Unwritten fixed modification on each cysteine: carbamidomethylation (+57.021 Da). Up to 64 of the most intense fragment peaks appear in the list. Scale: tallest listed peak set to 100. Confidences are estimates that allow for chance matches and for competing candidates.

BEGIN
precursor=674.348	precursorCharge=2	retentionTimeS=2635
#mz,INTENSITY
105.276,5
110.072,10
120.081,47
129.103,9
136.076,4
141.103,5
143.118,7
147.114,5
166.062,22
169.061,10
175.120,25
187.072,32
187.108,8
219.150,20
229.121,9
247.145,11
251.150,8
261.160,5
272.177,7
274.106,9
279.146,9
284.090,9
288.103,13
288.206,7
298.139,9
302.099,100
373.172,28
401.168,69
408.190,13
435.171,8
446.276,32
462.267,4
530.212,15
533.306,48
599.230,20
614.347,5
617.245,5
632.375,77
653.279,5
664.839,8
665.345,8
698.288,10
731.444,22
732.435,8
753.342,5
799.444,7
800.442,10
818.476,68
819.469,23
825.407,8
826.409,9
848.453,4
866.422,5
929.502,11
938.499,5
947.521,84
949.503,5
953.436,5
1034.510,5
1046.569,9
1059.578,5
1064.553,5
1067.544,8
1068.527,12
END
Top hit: (fo)-SADVESVVSGTLR (confidence 0.90)
Modifications: formylation on the N-terminus
Chemical formula: C55H94N16O23
Theoretical neutral mass: 1346.6678 Da
Matched intensity: 63%
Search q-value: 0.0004
Species: Homo sapiens
Measured neutral mass: 1346.681 Da
Stretches of unproven order: S1-A2, G10-T11
Interpreted peaks: 169.061 b2-H2O, 175.120 y1, 187.072 b2, 187.108 int SV, 229.121 int VE, 274.106 a3, 284.090 b3-H2O, 288.206 y2, 302.099 b3, 373.172 a4, 401.168 b4, 446.276 y4, 530.212 b5, 533.306 y5, 599.230 b6-H2O, 617.245 b6, 632.375 y6, 731.444 y7, 818.476 y8, 929.502 y9-H2O, 947.521 y9

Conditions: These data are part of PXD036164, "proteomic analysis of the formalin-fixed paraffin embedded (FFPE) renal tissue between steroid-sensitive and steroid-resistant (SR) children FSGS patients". Source species: Homo sapiens. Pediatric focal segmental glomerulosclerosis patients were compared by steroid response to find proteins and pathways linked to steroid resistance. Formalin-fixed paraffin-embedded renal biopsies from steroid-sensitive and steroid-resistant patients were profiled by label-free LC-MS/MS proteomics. Sample conditions: material: kidney biopsy, formalin-fixed paraffin-embedded; clinical group: focal segmental glomerulosclerosis (children). For digestion, trypsin was used. Spectra were acquired by HCD fragmentation; the instrument was Q Exactive HF.